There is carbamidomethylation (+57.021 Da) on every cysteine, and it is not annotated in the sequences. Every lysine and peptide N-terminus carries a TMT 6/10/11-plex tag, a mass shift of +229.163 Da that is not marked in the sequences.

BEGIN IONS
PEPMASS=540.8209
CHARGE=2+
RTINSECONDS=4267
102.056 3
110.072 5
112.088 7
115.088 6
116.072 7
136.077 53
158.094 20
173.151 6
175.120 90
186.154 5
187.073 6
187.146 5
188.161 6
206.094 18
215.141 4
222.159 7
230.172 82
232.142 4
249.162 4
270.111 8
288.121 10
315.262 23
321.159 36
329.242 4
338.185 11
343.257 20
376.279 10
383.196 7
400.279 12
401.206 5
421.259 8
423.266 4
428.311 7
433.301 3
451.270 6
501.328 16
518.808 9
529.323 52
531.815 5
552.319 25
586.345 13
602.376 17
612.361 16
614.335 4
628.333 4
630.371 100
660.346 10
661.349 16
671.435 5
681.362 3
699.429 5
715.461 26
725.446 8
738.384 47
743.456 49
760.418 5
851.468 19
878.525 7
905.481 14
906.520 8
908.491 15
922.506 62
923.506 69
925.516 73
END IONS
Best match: IGETIYR, probability 99%
PTMs: only the fixed ones | Precursor mass error: +8.7 ppm | Cleavages seen: 6 of 6 | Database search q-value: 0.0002 | Protein: Sulfite reductase, dissimilatory-type alpha subunit (Dhaf_0252, B8G0Q1) | Protein positions: 354-360 | Organism: Desulfitobacterium hafniense | Order not shown by the fragments: none
Interpreted peaks: 175.120: y1+, 338.185: y2+, 451.270: y3+, 552.319: y4+, 681.362: y5+, 738.384: y6+, 343.257: b1+, 400.279: b2+, 529.323: b3+, 630.371: b4+, 743.456: b5+, 906.520: b6+, 158.094: y1-NH3+, 321.159: y2-NH3+, 612.361: b4-H2O+, 725.446: b5-H2O+, 315.262: a1+, 501.328: a3+, 602.376: a4+, 715.461: a5+, 878.525: a6+, 531.815: parent-H2O++, 187.073: int(GE), 187.146: int(TI-CO), 215.141: int(TI), 270.111: int(GET-H2O), 288.121: int(GET), 401.206: int(GETI), 102.056: E immonium, 112.088: R-NH3 immonium, 136.077: Y immonium, 230.172: cleaved tag

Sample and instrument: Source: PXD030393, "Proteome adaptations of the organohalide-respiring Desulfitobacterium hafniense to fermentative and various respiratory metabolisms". Species: Desulfitobacterium hafniense DCB-2. The sample: strain: DCB-2; material: cells; extract: OFF-Gel peptide fraction; fraction: 01. Enzymatic digestion was performed using trypsin. How were the spectra acquired? On Orbitrap Fusion Lumos, using HCD.